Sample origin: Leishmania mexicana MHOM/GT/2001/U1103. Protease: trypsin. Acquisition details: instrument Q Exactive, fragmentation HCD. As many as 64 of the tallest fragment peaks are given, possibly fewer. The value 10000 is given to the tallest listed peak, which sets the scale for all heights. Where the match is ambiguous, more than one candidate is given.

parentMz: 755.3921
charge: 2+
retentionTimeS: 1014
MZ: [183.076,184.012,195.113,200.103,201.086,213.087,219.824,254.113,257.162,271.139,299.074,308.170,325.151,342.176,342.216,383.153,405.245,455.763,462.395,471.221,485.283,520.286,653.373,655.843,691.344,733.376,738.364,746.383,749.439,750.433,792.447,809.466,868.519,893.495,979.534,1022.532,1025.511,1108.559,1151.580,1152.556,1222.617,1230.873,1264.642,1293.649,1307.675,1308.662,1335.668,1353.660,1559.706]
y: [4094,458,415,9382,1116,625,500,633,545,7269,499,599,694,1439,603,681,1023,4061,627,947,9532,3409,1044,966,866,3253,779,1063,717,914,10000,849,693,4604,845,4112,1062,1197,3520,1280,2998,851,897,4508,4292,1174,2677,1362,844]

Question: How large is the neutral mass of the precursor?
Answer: Take the m/z, subtract 1.00728, multiply what remains by 2, and you get 1508.770 Da.

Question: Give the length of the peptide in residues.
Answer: Residue count: 15.

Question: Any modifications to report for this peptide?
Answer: Negative.

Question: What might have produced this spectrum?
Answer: AQAAEETPARPAAAR - 0.99

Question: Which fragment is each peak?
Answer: 485.283 y5; 809.466 y8; 405.245 y8²⁺; 455.763 y9²⁺; 520.286 y10²⁺; 655.843 y13²⁺; 200.103 b2; 271.139 b3; 342.176 b4; 471.221 b5; 1025.511 b10; 1264.642 b13; 1335.668 b14; 792.447 y8-NH3; 893.495 y9-NH3; 1022.532 y10-NH3; 1151.580 y11-NH3; 1222.617 y12-NH3; 1293.649 y13-NH3; 183.076 b2-NH3; 254.113 b3-NH3; 325.151 b4-NH3; 1307.675 a14; 746.383 precursor-H2O²⁺; 201.086 int AE

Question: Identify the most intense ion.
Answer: It is y8-NH3 at m/z 792.447: the last 8 residues (PARPAAAR), charge 1+ after loss of ammonia.

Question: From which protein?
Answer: Uncharacterized protein (LMXM_04_0050, E9AJY9), residues 260 to 274.

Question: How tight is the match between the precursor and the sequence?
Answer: The error is +0.1 ppm relative to the theoretical m/z of 755.3921.

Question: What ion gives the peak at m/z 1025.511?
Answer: The ion at m/z 1025.511 is b10, corresponding to the first 10 residues (AQAAEETPAR), charge 1+.